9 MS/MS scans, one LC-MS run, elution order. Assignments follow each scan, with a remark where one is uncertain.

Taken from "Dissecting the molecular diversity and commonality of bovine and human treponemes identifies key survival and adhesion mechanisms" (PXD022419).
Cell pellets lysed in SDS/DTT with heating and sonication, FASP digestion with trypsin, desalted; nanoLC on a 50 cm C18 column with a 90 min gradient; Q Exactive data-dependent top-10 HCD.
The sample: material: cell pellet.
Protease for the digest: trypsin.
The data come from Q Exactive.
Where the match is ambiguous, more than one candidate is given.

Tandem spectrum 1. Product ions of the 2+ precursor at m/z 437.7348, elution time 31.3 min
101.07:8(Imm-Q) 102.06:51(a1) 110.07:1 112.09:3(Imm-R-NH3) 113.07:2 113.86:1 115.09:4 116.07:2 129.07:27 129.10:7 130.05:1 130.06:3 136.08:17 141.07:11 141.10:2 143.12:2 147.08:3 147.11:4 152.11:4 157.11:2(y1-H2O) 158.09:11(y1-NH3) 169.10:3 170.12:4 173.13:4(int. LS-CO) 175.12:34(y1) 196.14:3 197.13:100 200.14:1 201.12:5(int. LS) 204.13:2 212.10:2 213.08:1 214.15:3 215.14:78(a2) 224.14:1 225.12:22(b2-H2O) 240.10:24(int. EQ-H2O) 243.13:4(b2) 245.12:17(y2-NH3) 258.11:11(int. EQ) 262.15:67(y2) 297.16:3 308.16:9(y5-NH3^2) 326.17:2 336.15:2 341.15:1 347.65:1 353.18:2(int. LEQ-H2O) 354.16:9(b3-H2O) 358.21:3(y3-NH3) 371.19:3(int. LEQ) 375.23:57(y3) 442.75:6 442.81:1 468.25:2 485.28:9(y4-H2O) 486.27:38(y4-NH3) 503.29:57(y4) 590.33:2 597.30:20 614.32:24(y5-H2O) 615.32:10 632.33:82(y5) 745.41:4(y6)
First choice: ELEQLSR (prob. 98%)
Mods: none; Calculated monoisotopic mass: 873.4556 Da; Precursor mass error: -0.6 ppm; Share of listed intensity explained: 71%; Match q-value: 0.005

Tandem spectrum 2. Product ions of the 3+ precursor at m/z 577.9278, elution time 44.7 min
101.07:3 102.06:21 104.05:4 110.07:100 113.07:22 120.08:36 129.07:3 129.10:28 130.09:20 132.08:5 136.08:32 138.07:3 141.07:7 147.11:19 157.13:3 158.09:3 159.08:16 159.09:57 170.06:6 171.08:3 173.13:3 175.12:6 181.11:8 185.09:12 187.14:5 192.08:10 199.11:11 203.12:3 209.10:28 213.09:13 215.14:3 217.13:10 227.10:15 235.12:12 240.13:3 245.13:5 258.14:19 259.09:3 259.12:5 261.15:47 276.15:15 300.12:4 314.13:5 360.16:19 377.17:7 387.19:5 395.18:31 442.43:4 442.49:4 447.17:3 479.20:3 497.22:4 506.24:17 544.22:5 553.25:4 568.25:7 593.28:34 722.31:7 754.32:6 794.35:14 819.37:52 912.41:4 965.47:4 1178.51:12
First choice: no peptide assigned

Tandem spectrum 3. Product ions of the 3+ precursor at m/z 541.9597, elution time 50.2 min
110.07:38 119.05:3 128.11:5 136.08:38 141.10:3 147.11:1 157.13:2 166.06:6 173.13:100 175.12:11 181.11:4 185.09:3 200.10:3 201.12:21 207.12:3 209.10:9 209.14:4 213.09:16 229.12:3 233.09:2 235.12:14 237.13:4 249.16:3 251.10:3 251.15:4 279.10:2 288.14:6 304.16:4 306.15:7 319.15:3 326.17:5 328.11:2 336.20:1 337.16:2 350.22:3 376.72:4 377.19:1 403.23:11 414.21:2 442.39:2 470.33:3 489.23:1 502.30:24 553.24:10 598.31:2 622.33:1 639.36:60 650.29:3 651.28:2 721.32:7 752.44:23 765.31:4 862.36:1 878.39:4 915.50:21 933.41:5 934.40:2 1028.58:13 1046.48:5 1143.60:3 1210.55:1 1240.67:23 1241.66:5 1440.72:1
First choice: no reliable match
Several fragments fit a peptide of similar m/z: SLAPHAQTDPDLYLHVVER, charge 4, m/z 541.03; its peaks: y1 175.12, b2 201.12, y2 304.16, y3 403.23, y4 502.30, y5 639.36, y6 752.44, y7 915.50, y10 1240.67

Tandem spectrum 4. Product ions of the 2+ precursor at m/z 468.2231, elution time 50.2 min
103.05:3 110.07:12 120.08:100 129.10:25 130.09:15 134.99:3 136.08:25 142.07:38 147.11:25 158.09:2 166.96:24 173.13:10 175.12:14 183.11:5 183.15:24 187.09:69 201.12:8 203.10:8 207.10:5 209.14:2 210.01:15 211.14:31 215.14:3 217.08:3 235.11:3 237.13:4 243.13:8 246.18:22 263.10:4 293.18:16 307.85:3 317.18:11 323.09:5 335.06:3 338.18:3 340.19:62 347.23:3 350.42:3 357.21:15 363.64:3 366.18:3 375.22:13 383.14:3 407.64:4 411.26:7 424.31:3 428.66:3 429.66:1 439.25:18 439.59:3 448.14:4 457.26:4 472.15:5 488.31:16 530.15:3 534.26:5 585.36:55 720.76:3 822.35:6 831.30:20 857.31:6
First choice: unassigned

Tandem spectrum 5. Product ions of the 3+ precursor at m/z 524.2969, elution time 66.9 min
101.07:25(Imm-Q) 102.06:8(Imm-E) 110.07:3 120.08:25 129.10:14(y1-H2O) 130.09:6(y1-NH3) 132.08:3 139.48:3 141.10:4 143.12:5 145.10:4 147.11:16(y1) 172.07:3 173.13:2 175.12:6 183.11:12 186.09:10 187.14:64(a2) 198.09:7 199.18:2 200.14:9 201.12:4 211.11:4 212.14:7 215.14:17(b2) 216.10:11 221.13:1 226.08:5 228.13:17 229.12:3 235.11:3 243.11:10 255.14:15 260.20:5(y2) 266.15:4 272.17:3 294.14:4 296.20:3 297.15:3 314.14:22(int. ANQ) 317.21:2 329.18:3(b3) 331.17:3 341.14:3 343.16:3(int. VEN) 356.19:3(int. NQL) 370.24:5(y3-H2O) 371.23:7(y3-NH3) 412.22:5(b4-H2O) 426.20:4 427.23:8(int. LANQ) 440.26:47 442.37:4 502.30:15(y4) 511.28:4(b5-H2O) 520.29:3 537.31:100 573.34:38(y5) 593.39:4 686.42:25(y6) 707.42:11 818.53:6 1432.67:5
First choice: TLNTVENLLANQLK (prob. 98%)
Mods: none; Calculated monoisotopic mass: 1569.8726 Da; Precursor mass error: -2.4 ppm; Share of listed intensity explained: 43%; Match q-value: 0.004

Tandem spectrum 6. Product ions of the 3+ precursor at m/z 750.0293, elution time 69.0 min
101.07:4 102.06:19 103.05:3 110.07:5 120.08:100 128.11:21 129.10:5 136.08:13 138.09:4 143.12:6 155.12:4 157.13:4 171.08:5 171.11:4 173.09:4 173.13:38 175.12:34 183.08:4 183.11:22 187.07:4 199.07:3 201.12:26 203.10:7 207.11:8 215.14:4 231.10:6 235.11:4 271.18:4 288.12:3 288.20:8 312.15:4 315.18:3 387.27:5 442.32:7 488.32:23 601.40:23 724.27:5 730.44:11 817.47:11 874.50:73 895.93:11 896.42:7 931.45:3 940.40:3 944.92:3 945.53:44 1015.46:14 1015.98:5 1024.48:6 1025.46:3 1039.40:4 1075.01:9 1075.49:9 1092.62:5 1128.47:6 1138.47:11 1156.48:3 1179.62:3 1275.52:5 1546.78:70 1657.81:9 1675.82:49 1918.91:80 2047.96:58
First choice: no confident match

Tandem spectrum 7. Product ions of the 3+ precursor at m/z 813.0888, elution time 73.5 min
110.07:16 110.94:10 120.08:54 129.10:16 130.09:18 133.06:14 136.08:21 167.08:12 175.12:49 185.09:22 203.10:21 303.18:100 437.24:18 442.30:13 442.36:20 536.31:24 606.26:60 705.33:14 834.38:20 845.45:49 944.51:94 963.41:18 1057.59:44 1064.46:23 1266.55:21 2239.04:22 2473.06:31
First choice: no reliable match
Several fragments fit a peptide of similar m/z: SLAHPPLEVLITTTEEVGMDGAR, charge 3, m/z 812.75; its peaks: y1 175.12, y3 303.18, y7 705.33, y8 834.38, b8 845.45, b9 944.51, y10 1064.46

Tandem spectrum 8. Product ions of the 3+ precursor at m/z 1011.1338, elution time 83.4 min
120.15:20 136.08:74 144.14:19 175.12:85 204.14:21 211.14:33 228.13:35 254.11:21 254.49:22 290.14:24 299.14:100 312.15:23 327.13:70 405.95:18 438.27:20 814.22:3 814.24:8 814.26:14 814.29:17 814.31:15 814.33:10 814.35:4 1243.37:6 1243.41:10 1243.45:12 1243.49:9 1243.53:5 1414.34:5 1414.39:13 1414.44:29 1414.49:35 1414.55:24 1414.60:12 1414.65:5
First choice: no confident match

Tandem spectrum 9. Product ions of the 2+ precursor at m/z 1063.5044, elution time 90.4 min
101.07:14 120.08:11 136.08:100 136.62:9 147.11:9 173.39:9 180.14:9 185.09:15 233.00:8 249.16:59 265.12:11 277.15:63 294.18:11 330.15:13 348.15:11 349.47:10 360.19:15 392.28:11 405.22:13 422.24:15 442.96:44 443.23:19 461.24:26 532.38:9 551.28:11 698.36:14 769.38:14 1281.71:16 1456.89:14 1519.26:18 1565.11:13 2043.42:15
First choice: unidentified